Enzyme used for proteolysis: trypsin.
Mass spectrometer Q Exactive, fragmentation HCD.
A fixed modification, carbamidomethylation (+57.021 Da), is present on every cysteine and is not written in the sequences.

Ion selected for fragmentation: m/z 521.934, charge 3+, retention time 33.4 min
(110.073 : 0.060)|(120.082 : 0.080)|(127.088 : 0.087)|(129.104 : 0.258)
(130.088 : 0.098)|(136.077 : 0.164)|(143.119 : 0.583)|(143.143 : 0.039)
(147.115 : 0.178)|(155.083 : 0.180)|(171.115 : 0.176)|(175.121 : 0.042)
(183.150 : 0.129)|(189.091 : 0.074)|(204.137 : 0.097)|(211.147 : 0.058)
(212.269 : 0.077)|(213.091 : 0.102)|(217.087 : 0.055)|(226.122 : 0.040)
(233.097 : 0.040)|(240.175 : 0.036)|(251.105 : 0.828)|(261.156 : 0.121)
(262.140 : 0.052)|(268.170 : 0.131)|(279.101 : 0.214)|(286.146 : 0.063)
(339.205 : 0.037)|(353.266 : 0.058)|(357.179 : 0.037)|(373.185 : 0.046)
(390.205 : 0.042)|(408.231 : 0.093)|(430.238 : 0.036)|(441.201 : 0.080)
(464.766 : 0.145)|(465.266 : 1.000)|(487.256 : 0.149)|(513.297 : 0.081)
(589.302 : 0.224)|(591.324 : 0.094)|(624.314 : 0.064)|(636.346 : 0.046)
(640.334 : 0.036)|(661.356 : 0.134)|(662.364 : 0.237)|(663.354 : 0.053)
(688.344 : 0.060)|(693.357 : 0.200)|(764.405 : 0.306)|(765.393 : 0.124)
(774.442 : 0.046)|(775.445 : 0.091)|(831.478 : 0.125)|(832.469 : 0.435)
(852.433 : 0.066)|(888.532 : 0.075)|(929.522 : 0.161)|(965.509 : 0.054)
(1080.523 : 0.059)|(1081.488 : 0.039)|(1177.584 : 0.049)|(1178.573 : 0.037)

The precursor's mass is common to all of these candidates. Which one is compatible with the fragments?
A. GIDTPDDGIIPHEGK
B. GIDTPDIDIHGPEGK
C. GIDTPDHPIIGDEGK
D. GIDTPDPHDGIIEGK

B, i.e. GIDTPDIDIHGPEGK.

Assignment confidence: high
Peak identities: 147.115 y1; 204.137 y2; 430.238 y4; 487.256 y5; 624.314 y6; 852.433 y8; 965.509 y9; 1080.523 y10; 1177.584 y11; 589.302 y11^2; 171.115 b2; 286.146 b3; 129.104 y1-H2O; 130.088 y1-NH3; 688.344 y13-H2O^2; 143.119 a2; 441.201 int. PDID; 110.073 immonium H